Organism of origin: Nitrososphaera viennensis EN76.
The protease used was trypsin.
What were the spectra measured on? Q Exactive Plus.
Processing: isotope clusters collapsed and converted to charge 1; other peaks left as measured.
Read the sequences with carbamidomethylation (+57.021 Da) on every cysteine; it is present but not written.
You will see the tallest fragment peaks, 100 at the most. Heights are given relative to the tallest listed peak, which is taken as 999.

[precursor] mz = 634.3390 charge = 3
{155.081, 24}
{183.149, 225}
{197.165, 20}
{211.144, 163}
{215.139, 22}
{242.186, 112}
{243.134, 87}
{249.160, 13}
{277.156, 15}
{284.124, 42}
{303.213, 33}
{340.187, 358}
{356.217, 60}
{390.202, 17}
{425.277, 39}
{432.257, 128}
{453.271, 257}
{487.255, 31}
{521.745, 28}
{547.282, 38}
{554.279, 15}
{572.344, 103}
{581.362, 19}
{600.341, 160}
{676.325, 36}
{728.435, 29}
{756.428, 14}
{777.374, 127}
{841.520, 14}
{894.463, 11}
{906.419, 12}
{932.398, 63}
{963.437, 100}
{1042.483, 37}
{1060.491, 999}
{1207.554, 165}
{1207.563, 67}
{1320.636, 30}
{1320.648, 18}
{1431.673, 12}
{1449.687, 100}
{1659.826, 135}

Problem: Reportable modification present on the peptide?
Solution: None to report.

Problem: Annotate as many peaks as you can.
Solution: y2 +RK 303.213, y3 +E 432.257, y4 +D 547.282, y5 +E 676.325, y6 +T 777.374, y7 +E 906.419, y8 +G 963.437, y9 +P 1060.491, y10 +F 1207.563, y11 +L 1320.648, y12 +E 1449.687, y14 +PL 1659.826, y15^2 +K 894.463, b2 +IK 242.186, b5 +PLE 581.362, b7 +LF 841.520, y9-H2O 1042.483, y9-H2O^2 521.745, y12-H2O 1431.673, internal PG 155.081, internal PL-CO 183.149, internal PL 211.144, internal LE-CO 215.139, internal LE 243.134, internal PGE 284.124, internal PLE 340.187, internal LEL 356.217, internal ELF 390.202, internal PLEL 453.271, internal ELFP 487.255, internal PLELF 600.341

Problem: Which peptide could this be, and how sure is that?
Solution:
  IKPLELFPGETEDERK: near certain, 99%

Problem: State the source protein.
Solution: Putative guanosine polyphosphate pyrophosphohydrolase/synthetase (NVIE_011070, A0A060HP45), residues 136 to 151.

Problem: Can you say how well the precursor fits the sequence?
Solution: Referenced to the computed m/z of 634.3387, the error is +0.5 ppm.

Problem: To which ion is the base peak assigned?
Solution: It is y9 at m/z 1060.491: the last 9 residues (PGETEDERK), charge 1+.

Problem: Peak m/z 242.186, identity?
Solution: The ion b2 gives the peak at m/z 242.186; it corresponds to the first 2 residues (IK), charge 1+.